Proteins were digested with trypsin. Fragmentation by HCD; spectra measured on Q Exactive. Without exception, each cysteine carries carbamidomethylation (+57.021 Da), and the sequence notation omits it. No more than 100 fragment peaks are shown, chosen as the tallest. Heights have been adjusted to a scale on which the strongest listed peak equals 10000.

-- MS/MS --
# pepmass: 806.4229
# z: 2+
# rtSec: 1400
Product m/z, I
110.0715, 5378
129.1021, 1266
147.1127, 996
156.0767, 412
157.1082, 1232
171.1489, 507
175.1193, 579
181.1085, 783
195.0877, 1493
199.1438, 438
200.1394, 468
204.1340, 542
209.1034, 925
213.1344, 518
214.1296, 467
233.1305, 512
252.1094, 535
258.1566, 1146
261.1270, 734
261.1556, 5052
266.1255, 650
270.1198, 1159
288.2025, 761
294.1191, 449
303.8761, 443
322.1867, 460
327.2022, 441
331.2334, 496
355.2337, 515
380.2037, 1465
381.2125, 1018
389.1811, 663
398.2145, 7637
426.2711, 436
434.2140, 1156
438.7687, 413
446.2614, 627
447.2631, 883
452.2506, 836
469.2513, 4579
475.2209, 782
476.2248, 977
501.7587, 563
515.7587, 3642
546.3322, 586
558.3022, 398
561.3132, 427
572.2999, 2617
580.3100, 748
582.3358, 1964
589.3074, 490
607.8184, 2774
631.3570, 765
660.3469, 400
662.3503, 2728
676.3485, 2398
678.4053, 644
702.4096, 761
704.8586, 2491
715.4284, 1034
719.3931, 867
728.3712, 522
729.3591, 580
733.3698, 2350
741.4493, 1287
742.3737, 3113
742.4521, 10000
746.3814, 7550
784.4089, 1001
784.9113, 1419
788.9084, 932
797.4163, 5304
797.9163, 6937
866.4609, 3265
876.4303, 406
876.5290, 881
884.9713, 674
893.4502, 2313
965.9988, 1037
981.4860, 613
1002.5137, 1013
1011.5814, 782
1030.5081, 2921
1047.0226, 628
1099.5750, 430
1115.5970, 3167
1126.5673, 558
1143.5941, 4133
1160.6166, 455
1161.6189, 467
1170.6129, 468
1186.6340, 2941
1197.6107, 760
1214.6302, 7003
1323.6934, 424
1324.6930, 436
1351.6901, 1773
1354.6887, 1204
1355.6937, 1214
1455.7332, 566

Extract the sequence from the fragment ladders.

In neutral form, the 2+ precursor at m/z 806.4229 has a mass of 1610.831 Da.

Starting from water plus a proton (19.018), the y series reads from the C-terminus:
y1 147.1127: +128.0949 = K
y2 204.1340: +57.0213 = G
y3 261.1556: +57.0216 = G
y4 398.2145: +137.0589 = H
y5 469.2513: +71.0368 = A
y6 582.3358: +113.0845 = L/I
y7 719.3931: +137.0573 = H
y8 866.4609: +147.0678 = F
y9 981.4860: +115.0251 = D
y(n) 1354.6887: +373.2027 = a stretch that the mass alone does not identify
y(n) 1455.7332: +101.0445 = T
Delta mass, final y ion to intact peptide (MH+): 156.11 = R

The b series goes from the N-terminus, and its starting value is a proton (1.007):
b2 258.1566: +257.1493 = possibly E + K, or R + T
b(n) 631.3570: +373.2004 = a stretch that the mass alone does not identify
b(n) 746.3814: +115.0244 = D
b(n) 893.4502: +147.0688 = F
b(n) 1030.5081: +137.0579 = H
b(n) 1143.5941: +113.0860 = L/I
b(n) 1214.6302: +71.0361 = A
b(n) 1351.6901: +137.0599 = H
The gap from the last b ion to the whole peptide (MH+, less water) is 242.14, which corresponds to possibly E + L/I, or K + N

Putting the steps together: RT[gap 373.2004]DFHLAHGGK. This is not a full sequence. Mass does not tell L from I, so L stands for either.

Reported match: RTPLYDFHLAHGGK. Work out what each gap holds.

The gap of 373.2004 is PLY, calculated 373.200.
Peptide mass: 1610.832 Da (calculated).

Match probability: 0.99
Fragment annotation: 398.2145 = y4, 746.3814 = b6, 1214.6302 = b10, 797.9163 = parent-NH3++, 110.0715 = immonium H, 797.4163 = parent-H2O++, 261.1556 = y3, 469.2513 = y5, 1143.5941 = b9, 515.7587 = b8++, 866.4609 = y8, 1115.5970 = a9, 1186.6340 = a10, 1030.5081 = b8, 607.8184 = b10++, 572.2999 = b9++, 704.8586 = b12++, 676.3485 = b11++, 733.3698 = b13++, 893.4502 = b7, 582.3358 = y6, 1351.6901 = b11, 195.0877 = HG internal, 380.2037 = y4-H2O, 129.1021 = y1-H2O, 1355.6937 = y12 13C, 1354.6887 = y12, 258.1566 = b2, 1002.5137 = a8, 147.1127 = y1, 209.1034 = AH internal, 719.3931 = y7, 181.1085 = AH-CO internal, 631.3570 = b5, 1197.6107 = b10-NH3, 266.1255 = AHG internal, 981.4860 = y9, 729.3591 = b6-NH3, 1455.7332 = y13, 1126.5673 = b9-NH3, 204.1340 = y2, 252.1094 = HGG internal, 728.3712 = y13++, 322.1867 = HLA internal, 1324.6930 = a11 13C, 1323.6934 = a11, 876.4303 = b7-NH3